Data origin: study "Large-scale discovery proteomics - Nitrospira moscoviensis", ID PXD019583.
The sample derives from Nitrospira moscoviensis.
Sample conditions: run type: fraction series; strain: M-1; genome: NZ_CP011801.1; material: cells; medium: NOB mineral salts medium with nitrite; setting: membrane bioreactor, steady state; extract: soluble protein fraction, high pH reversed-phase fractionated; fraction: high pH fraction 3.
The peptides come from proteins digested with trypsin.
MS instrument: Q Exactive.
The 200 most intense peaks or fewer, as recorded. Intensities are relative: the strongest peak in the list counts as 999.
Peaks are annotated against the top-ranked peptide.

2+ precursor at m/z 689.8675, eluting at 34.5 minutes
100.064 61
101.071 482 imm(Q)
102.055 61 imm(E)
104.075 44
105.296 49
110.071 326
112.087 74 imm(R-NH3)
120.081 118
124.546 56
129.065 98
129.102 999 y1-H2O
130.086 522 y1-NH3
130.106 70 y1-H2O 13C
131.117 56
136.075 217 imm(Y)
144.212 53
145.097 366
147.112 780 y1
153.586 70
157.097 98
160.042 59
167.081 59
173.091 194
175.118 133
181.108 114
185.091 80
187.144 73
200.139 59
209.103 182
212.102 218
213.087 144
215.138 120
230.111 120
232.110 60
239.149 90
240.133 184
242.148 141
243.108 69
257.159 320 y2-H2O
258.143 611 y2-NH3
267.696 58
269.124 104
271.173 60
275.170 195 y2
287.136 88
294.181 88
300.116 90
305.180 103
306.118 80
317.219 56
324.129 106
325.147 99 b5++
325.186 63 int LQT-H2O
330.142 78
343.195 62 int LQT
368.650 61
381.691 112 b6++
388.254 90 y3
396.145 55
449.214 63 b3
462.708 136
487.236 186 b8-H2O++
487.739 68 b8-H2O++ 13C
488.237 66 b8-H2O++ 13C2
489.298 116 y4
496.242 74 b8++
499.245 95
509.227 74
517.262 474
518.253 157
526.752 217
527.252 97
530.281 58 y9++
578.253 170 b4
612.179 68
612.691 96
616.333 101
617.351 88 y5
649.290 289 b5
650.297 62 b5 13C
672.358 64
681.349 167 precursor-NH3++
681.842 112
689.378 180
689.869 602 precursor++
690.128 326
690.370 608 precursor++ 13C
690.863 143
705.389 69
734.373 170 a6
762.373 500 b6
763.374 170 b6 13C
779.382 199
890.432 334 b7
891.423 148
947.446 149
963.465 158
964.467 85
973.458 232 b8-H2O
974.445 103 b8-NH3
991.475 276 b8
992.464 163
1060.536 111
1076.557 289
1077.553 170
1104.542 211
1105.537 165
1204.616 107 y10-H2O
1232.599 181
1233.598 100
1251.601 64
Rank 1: RYEEALQTLQK
Confidence: confident
Modifications: none
Elemental formula: C60H99N17O20
Theoretical neutral mass: 1377.7252 Da
Bond coverage: 9 of 10
Protein: Uncharacterized protein (NITMOv2_0971, A0A0K2G8Y3)
Order not shown by the fragments: R1-Y2